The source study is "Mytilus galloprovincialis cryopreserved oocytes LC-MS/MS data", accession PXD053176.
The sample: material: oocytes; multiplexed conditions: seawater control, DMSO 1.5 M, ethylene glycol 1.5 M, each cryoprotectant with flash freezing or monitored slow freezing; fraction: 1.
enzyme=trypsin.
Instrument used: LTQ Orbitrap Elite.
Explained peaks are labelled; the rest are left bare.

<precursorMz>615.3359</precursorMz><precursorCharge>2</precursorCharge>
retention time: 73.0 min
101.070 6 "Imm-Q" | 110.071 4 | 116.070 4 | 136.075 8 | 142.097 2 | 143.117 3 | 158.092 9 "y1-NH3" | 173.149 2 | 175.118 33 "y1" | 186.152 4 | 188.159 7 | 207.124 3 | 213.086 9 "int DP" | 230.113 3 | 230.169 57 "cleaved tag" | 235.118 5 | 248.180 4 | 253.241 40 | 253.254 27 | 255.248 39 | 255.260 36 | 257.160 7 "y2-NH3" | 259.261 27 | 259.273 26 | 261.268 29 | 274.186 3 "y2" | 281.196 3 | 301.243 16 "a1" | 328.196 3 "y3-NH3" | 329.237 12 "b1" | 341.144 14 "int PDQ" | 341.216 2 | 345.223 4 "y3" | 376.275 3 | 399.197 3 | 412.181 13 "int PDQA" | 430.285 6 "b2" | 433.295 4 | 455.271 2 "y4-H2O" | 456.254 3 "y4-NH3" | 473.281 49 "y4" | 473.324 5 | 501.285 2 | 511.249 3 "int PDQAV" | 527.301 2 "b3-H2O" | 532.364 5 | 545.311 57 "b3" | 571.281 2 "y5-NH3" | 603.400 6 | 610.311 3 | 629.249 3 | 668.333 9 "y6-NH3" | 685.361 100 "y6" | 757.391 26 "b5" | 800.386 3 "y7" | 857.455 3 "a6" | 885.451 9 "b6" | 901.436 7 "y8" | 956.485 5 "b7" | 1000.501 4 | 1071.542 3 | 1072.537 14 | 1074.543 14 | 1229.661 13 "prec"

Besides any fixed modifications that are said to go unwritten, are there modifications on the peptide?
Yes, the peptide carries a TMT 6/10/11-plex tag on the N-terminus.

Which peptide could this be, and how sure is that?
(+229.16)-VTDPDQAVR
ID confidence: 0.99

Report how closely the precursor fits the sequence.
Theory gives m/z 615.3380; the error is then -3.4 ppm.